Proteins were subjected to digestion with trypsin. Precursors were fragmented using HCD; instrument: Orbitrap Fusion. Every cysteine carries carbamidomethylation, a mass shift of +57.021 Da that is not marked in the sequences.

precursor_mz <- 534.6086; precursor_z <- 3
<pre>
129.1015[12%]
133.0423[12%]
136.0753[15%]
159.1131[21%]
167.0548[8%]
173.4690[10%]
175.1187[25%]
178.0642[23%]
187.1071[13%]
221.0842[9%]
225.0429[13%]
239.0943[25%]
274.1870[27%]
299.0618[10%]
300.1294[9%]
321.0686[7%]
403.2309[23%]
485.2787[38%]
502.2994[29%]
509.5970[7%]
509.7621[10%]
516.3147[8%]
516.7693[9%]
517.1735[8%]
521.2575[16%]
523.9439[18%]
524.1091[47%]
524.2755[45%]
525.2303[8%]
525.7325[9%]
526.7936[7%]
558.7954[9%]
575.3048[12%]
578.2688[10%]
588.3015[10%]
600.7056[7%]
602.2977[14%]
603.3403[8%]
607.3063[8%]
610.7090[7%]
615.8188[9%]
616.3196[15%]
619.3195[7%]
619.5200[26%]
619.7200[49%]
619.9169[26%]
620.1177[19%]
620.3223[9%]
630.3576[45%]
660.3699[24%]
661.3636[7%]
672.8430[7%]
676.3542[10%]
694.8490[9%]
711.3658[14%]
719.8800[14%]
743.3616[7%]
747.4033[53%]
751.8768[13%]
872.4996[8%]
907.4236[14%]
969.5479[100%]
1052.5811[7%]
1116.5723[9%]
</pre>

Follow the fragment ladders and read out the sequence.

Precursor: m/z 534.6086; charge: 3+; neutral mass: 1600.804 Da.

Stepping through the y ions from the C-terminus, beginning from water plus a proton (19.018):
y1 175.1187: +156.1009 = R
y2 274.1870: +99.0683 = V
y3 403.2309: +129.0439 = E
y4 502.2994: +99.0685 = V
y5 630.3576: +128.0582 = Q
y ion 872.4996: +242.1420 = tentatively E + L/I, or K + N, order unknown
y ion 969.5479: +97.0483 = P
y ion 1116.5723: +147.0244 = M(+15.99)
Spacing between the final y ion and MH+: 485.24 = a gap that this step does not resolve

So far the sequence reads [485.24 Da]M[Oxidation]P[242.1420 Da]QVEVR, with masses in place of the unread parts.

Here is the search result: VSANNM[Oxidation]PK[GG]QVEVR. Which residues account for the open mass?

Gap 485.24 -> VSANN (485.223)
Gap 242.1420 -> K[GG] (242.138)
The whole peptide comes to 1600.799 Da, against 1600.804 measured.

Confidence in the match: secure
Identified fragments:
175.1187	y1
274.1870	y2
403.2309	y3
502.2994	y4
630.3576	y5
872.4996	y6
969.5479	y7
485.2787	y7(2+)
1116.5723	y8
558.7954	y8(2+)
615.8188	y9(2+)
672.8430	y10(2+)
751.8768	y12(2+)
187.1071	b2
1052.5811	y8-CH4SO
526.7936	y8-CH4SO(2+)
607.3063	y9-NH3(2+)
743.3616	y12-NH3(2+)
159.1131	a2
300.1294	internal ANN